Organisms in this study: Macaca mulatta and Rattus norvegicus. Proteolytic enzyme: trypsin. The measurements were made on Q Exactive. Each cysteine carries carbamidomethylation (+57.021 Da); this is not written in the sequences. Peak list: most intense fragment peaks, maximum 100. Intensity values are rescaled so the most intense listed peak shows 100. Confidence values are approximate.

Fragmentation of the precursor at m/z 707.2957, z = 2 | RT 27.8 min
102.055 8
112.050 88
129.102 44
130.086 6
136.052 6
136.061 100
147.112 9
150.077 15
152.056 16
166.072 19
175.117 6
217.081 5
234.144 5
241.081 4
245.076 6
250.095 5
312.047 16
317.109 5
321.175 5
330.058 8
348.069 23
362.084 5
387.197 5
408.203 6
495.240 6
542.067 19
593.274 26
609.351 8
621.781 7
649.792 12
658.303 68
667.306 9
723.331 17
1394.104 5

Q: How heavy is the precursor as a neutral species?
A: Take the m/z, subtract 1.00728, multiply what remains by 2, and you get 1412.577 Da.

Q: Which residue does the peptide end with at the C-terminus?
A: K, that is, lysine.

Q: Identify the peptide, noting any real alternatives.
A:
* TERHS(+79.97)PMSSSSK - 98%

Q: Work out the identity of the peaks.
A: Imm-E 102.055 | y1-H2O 129.102 | y1-NH3 130.086 | y1 147.112 | y2 234.144 | y3 321.175 | b3 387.197 | y4 408.203 | y5 495.240 | b5-H3PO4 593.274 | parent-H3PO4 2+ 658.303 | y7 723.331

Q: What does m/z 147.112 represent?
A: m/z: 147.112 | Ion: y1 | Description: the last residue (K), charge 1+